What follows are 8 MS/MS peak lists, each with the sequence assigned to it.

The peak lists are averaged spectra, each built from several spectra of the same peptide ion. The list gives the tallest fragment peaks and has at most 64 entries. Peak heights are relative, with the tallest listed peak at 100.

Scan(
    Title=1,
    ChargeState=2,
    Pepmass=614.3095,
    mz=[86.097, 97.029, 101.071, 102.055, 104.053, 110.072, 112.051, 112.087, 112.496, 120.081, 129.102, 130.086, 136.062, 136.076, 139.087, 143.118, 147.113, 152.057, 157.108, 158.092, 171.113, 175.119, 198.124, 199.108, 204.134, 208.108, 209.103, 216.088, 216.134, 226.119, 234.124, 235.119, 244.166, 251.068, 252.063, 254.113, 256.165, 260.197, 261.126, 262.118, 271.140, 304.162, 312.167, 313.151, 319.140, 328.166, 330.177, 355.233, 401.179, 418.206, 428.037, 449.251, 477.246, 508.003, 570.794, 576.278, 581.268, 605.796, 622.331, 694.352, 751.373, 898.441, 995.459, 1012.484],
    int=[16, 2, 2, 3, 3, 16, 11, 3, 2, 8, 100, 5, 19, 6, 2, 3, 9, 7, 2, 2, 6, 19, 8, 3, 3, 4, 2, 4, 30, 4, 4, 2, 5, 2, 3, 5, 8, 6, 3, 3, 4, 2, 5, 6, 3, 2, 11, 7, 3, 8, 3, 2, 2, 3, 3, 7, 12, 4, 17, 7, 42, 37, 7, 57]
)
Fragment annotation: {"y1": 175.119, "y2": 304.162, "y3": 418.206, "y4": 581.268, "y5": 694.352, "y6": 751.373, "y7": 898.441, "y8": 1012.484, "y9^2": 570.794, "b2": 216.134, "b3": 330.177, "b4": 477.246, "y1-H2O": 157.108, "y1-NH3": 158.092, "y3-NH3": 401.179, "y8-NH3": 995.459, "b2-H2O": 198.124, "b2-NH3": 199.108, "b3-H2O": 312.167, "b3-NH3": 313.151, "a4": 449.251, "precursor-NH3^2": 605.796, "int. GL-CO": 143.118, "int. GL": 171.113, "int. NF-CO": 234.124, "int. NF": 262.118, "int. NFG": 319.140, "immonium L/I": 86.097, "immonium E": 102.055, "immonium R-NH3": 112.087, "immonium F": 120.081, "immonium Y": 136.076}
Call: SKNFGLYNER
Match confidence: 99%
Calculated mass: 1226.6044 Da
Protein's organism: Escherichia coli

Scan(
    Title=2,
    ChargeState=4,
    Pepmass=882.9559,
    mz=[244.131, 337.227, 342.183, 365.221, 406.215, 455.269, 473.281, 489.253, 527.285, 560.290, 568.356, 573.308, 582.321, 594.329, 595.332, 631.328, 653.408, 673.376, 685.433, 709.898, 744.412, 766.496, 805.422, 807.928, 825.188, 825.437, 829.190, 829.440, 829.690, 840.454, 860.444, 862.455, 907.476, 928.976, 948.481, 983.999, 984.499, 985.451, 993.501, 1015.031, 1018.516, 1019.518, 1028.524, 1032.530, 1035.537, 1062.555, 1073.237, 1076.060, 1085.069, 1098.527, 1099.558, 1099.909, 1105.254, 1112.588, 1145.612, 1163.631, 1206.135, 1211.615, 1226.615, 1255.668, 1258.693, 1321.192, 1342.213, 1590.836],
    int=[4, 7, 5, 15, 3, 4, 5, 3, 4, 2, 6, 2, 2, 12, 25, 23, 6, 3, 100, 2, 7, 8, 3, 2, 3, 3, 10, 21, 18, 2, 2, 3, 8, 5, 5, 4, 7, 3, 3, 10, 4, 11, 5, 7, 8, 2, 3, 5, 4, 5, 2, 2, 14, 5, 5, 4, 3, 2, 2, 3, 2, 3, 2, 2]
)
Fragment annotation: {"y3": 406.215, "y5": 631.328, "y6": 744.412, "y7": 907.476, "y8": 1035.537, "y9": 1163.631, "y9^2": 582.321, "y12^2": 709.898, "y14": 1590.836, "y15^2": 860.444, "y16^2": 928.976, "y18^2": 1028.524, "y19^2": 1085.069, "y21^2": 1206.135, "y22^2": 1255.668, "y23^2": 1321.192, "y29^3": 1105.254, "y29^4": 829.190, "b9": 1019.518, "y8-NH3": 1018.516, "y17-H2O^2": 983.999, "y17-NH3^2": 984.499, "y19-H2O^2": 1076.060, "int. PPF": 342.183, "int. PPFF": 489.253, "int. PPFFA": 560.290, "int. PPFFAL": 673.376, "y29^4+i": 829.440, "y29^4+2i": 829.690}
Call: SQPPFFALMVELLAQHEGDAALKQYLPQMQK
Match confidence: 99%
Calculated mass: 3527.7945 Da
Protein's organism: Escherichia coli

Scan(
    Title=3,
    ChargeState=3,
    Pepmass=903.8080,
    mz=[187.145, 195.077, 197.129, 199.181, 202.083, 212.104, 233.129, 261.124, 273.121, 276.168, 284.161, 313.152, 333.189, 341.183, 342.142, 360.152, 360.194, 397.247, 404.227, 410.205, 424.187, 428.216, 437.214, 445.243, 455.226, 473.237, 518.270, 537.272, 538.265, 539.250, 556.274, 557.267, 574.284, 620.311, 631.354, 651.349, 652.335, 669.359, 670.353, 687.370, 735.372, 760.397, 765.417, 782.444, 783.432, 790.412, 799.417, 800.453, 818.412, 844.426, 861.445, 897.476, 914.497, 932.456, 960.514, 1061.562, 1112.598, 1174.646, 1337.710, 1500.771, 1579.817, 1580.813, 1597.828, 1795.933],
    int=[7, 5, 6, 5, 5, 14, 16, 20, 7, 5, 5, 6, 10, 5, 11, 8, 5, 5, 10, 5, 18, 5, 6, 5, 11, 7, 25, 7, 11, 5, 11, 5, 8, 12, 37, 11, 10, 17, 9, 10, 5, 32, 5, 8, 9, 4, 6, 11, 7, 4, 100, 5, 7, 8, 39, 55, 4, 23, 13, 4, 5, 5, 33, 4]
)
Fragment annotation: {"y2": 276.168, "y3": 333.189, "y4": 404.227, "y5": 518.270, "y6": 631.354, "y7": 760.397, "y8": 861.445, "y9": 960.514, "y10": 1061.562, "y11": 1174.646, "y12": 1337.710, "y12^2": 669.359, "y13": 1500.771, "y14": 1597.828, "y14^2": 799.417, "y16": 1795.933, "b3": 273.121, "b4": 360.152, "b5": 473.237, "b6": 574.284, "b7": 687.370, "b8": 800.453, "b9": 914.497, "b11": 1112.598, "y8-NH3": 844.426, "y14-H2O": 1579.817, "y14-NH3": 1580.813, "y14-H2O^2": 790.412, "b4-H2O": 342.142, "b5-H2O": 455.226, "b6-H2O": 556.274, "b8-H2O": 782.444, "b8-NH3": 783.432, "b9-NH3": 897.476, "a5": 445.243, "int. NS": 202.083, "int. NP": 212.104, "int. PY-CO": 233.129, "int. PY": 261.124, "int. NPT": 313.152, "int. NPTP": 410.205, "int. PYY": 424.187, "int. ELNA": 428.216, "int. PYYL": 537.272, "int. PTPYYL": 735.372}
Call: SANSLTLINPTPYYLTVTELNAGTR
Match confidence: 99%
Calculated mass: 2708.4021 Da
Protein's organism: Escherichia coli

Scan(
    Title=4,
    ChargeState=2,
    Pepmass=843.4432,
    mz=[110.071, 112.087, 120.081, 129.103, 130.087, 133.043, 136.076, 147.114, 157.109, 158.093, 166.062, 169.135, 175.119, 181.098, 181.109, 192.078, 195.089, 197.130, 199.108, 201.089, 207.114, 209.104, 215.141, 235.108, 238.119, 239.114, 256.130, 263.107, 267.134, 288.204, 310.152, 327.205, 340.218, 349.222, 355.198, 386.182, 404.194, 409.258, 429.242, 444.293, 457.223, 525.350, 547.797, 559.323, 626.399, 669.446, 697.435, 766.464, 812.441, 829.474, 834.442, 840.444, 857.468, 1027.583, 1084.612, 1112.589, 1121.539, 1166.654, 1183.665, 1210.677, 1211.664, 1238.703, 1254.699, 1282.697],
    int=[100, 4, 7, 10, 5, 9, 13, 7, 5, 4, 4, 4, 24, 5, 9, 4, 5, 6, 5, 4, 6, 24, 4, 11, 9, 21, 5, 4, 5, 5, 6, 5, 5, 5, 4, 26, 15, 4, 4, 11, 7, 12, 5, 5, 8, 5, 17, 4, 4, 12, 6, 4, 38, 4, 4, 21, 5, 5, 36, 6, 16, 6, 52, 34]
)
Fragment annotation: {"y2": 267.134, "y3": 404.194, "b5": 525.350, "b6": 626.399, "b7": 697.435, "b8": 857.468, "b8^2": 429.242, "b11": 1112.589, "b12": 1211.664, "b13": 1282.697, "y3-H2O": 386.182, "y4-H2O": 457.223, "b4-NH3": 409.258, "b8-NH3": 840.444, "b11-H2O^2": 547.797, "a7": 669.446, "a8": 829.474, "a12": 1183.665, "a13": 1254.699, "precursor-H2O^2": 834.442, "int. PT-H2O": 181.098, "int. AH-CO": 181.109, "int. PT": 199.108, "int. AH": 209.104, "int. PTG-H2O": 238.119, "int. HT": 239.114, "int. PTG": 256.130, "int. AHT": 310.152, "int. PTGV": 355.198, "immonium H": 110.071, "immonium R-NH3": 112.087, "immonium F": 120.081, "immonium C(cam)": 133.043}
Call: RVVAVTAC(cam)PTGVAHTF
Match confidence: 99%
Calculated mass: 1684.8719 Da
Protein's organism: Escherichia coli

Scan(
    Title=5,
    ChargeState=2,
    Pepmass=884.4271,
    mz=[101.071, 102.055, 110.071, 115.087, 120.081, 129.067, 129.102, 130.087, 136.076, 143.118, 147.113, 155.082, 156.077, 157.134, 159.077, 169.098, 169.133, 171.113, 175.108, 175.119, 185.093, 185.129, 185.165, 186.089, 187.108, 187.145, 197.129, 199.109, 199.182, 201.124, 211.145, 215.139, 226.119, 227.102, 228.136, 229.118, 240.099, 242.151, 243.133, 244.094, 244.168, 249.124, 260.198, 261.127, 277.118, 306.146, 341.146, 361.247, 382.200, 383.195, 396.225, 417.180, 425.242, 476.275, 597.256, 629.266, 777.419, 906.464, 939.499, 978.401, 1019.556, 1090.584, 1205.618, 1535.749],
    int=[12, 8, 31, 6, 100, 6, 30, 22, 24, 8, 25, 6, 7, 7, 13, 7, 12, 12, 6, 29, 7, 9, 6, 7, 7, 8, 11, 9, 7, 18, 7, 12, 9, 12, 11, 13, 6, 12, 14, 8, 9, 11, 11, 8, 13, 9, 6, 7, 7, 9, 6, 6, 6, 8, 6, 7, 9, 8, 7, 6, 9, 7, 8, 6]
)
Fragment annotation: {"y1": 147.113, "y2": 260.198, "y3": 361.247, "y4": 476.275, "y7": 777.419, "y8": 906.464, "y9": 1019.556, "y10": 1090.584, "y11": 1205.618, "b2": 159.077, "b3": 306.146, "y1-H2O": 129.102, "y1-NH3": 130.087, "b4-H2O": 417.180, "immonium Q": 101.071, "immonium E": 102.055, "immonium F": 120.081}
Call: SAFEQN(deam)ALEGMLDTLK
Match confidence: 99%
Calculated mass: 1766.8397 Da
Protein's organism: Escherichia coli

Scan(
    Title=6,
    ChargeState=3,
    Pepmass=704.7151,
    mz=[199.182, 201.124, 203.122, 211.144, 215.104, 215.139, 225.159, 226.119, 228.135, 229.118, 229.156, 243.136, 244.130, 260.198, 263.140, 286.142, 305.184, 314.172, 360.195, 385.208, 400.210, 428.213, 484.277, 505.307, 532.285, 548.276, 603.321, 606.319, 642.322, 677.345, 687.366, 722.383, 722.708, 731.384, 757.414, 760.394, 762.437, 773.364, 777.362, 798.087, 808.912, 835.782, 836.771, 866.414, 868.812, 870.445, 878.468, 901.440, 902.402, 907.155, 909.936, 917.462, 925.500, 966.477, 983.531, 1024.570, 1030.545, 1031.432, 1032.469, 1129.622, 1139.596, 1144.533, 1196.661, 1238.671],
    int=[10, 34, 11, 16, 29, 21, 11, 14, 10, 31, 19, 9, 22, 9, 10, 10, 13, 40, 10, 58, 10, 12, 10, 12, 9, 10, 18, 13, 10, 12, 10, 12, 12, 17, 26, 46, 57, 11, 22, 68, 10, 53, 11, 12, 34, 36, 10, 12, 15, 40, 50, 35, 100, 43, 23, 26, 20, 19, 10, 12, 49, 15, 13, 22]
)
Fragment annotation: {"y4": 532.285, "y5": 603.321, "y6": 731.384, "y7": 917.462, "y8": 1030.545, "y9": 1129.622, "b8^2": 400.210, "b9": 870.445, "b10": 983.531}
Call: RSALADNAAIVLWQAQTQR
Match confidence: 90%
Calculated mass: 2111.1236 Da
Protein's organism: Escherichia coli

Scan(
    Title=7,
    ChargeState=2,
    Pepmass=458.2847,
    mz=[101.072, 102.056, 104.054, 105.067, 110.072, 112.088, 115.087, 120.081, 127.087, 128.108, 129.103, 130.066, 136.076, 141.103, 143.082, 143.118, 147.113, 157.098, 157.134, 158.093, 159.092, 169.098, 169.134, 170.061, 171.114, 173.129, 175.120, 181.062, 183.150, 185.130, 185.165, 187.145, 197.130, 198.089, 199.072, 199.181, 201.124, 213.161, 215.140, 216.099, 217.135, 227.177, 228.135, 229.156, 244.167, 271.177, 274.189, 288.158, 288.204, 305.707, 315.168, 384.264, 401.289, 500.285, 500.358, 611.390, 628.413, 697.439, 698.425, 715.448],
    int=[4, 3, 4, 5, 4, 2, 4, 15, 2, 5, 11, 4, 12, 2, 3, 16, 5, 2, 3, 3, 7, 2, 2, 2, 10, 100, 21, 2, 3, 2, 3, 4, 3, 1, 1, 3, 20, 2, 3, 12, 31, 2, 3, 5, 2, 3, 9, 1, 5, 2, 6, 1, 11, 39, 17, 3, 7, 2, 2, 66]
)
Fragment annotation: {"y1": 175.120, "y2": 288.204, "y3": 401.289, "y4": 500.358, "y5": 628.413, "y6": 715.448, "b2": 201.124, "b3": 288.158, "y1-NH3": 158.093, "y2-NH3": 271.177, "y3-NH3": 384.264, "y5-NH3": 611.390, "y6-H2O": 697.439, "y6-NH3": 698.425, "a2": 173.129, "int. VI-CO": 185.165, "int. SQ-H2O": 198.089, "int. IL-CO": 199.181, "int. VI": 213.161, "int. SQ": 216.099, "int. IL": 227.177, "int. QV": 228.135, "int. SQV": 315.168, "immonium Q": 101.072, "immonium R-NH3": 112.088}
Call: SISQVILR
Match confidence: 99%
Calculated mass: 914.5549 Da

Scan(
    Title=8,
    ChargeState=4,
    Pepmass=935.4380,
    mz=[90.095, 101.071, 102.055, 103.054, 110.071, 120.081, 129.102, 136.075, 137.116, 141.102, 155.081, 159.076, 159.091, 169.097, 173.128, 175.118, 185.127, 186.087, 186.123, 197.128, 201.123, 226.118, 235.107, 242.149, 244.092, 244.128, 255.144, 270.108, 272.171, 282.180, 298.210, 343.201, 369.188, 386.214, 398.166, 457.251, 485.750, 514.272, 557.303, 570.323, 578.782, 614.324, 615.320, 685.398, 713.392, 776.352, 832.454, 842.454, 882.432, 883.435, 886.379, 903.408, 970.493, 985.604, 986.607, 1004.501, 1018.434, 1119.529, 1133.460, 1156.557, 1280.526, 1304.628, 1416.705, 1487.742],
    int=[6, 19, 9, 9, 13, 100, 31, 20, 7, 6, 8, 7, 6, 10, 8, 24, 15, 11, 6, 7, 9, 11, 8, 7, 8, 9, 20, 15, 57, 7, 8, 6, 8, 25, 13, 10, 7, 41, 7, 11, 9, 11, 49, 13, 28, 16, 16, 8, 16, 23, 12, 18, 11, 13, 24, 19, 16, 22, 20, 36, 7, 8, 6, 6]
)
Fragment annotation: {"y1": 175.118, "y2": 272.171, "y3": 386.214, "y4": 457.251, "y5": 514.272, "y6": 615.320, "y8": 903.408, "y9": 1018.434, "y10": 1133.460, "y11": 1280.526, "b2": 201.123, "b5": 557.303, "b6": 614.324, "b7": 713.392, "b9": 970.493, "b9^2": 485.750, "b11": 1156.557, "b11^2": 578.782, "b13": 1416.705, "b14": 1487.742, "y2-NH3": 255.144, "y3-NH3": 369.188, "y8-NH3": 886.379, "a2": 173.128, "a7": 685.398, "int. TG": 159.076, "int. LA": 185.127, "int. AN": 186.087, "int. DQ": 244.092, "int. DK": 244.128, "int. VDK": 343.201, "immonium Q": 101.071, "immonium E": 102.055, "immonium F": 120.081}
Call: SIREAGVQEADFLANVDKLSEDAFDDQC(cam)TGANPR
Match confidence: 99%
Calculated mass: 3737.7227 Da
Protein's organism: Escherichia coli

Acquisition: Organism of origin: Escherichia coli. The spectra were recorded with HCD fragmentation.